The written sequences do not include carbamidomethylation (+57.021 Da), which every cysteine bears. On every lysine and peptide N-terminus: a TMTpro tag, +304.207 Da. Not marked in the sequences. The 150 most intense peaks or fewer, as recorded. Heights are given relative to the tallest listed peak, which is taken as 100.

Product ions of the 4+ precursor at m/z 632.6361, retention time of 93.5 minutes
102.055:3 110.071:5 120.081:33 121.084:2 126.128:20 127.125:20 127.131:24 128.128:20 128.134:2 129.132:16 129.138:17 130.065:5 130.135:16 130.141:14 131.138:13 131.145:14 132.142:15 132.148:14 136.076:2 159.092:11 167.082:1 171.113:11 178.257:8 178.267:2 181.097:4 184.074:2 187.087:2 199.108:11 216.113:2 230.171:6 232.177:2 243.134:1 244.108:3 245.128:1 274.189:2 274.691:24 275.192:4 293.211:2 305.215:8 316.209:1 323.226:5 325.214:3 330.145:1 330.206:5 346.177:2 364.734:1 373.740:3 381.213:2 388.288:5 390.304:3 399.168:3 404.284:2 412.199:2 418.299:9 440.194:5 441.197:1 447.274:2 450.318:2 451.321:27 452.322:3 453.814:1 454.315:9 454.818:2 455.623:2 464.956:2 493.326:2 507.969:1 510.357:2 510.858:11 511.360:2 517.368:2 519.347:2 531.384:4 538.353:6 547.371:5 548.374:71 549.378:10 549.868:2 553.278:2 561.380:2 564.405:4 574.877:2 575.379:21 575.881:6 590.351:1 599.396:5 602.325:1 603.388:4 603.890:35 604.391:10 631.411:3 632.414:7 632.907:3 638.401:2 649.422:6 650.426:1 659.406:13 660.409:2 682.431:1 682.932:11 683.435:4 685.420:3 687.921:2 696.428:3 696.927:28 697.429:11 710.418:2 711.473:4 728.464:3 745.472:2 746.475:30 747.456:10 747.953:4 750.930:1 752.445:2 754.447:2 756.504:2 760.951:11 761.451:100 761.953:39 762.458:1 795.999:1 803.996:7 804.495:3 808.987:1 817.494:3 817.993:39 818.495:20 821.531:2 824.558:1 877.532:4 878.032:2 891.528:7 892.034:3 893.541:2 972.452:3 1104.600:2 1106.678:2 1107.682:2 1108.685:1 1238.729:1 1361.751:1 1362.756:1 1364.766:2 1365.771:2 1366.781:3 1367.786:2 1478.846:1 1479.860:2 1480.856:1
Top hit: IGKLEGWELFPTPK
Confidence: high
Elemental formula: C102[13C]21H194N20[15N]6O29
Calculated monoisotopic mass: 2526.5032 Da
Error: +4.8 ppm
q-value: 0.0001
Source protein: NADH dehydrogenase [ubiquinone] 1 alpha subcomplex subunit 11 (Ndufa11, Q9D8B4)
Protein positions: 127-140
Taxon: Mus musculus
Neutral mass: 2526.515 Da
Stretches of unproven order: G2-K3
Assigned peaks: 451.321 y1; 548.374 y2; 274.691 y2^2; 649.422 y3; 325.214 y3^2; 746.475 y4; 373.740 y4^2; 893.541 y5; 447.274 y5^2; 418.299 b1; 454.315 b3^2; 510.858 b4^2; 575.379 b5^2; 603.890 b6^2; 696.927 b7^2; 761.451 b8^2; 817.993 b9^2; 891.528 b10^2; 631.411 y3-18; 316.209 y3-18^2; 728.464 y4-18; 364.734 y4-18^2; 1361.751 y9-17; 687.921 b7-18^2; 752.445 b8-18^2; 808.987 b9-18^2; 390.304 a1; 171.113 int PT-28; 181.097 int PT-18; 199.108 int PT; 216.113 int GW-28; 243.134 int LE; 244.108 int GW; 245.128 int FP; 346.177 int FPT; 102.055 imm(E); 120.081 imm(F); 159.092 imm(W); 305.215 whole tag; 126.128 reporter; 127.125 reporter; 127.131 reporter; 128.128 reporter; 128.134 reporter; 129.132 reporter; 129.138 reporter; 130.135 reporter; 130.141 reporter; 131.138 reporter; 131.145 reporter; 132.142 reporter; 132.148 reporter; 121.084 imm(F) 13C; 275.192 y2^2 13C; 452.322 y1 13C; 454.818 b3^2 13C; 511.360 b4^2 13C; 549.378 y2 13C; 575.881 b5^2 13C; 604.391 b6^2 13C; 650.426 y3 13C; 697.429 b7^2 13C; 761.953 b8^2 13C; 762.458 b8^2 13C2; 818.495 b9^2 13C; 892.034 b10^2 13C; 1362.756 y9-17 13C

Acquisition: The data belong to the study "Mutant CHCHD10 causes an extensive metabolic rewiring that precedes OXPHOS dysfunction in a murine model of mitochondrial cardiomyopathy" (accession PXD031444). The sample under study is from Mus musculus. Sample conditions: material: heart. Peptides were generated by digestion with trypsin. Run on Orbitrap Fusion Lumos, fragmented with HCD.